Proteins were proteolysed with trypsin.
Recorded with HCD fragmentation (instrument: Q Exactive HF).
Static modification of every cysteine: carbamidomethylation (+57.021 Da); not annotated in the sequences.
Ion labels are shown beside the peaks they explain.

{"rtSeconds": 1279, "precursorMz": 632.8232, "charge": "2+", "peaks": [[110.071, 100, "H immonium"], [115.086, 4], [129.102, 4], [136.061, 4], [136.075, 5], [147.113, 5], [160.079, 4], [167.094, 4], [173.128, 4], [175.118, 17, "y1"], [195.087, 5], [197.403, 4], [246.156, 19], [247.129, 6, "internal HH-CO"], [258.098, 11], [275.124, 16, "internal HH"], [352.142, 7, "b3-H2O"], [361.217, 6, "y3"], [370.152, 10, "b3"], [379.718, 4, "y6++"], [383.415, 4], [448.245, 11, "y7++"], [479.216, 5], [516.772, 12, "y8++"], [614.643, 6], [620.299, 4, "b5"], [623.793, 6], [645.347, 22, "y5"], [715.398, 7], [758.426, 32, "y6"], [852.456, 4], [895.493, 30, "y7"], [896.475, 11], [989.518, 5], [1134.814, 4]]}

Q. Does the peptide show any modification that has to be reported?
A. No reportable modification.

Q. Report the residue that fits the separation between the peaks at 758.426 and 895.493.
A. The residue matching the gap of 137.067 is histidine (H), residue mass 137.059.

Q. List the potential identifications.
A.
1. MTHHLFHSVR, probability 0.99

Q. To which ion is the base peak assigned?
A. m/z 110.071 is identified as H immonium, representing the immonium ion of histidine.

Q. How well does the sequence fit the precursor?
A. The theoretical m/z is 632.8220, which gives an error of +1.9 ppm.

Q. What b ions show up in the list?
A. b3 and b5.

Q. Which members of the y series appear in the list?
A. y1, y3, y5, y6, y7 and y8.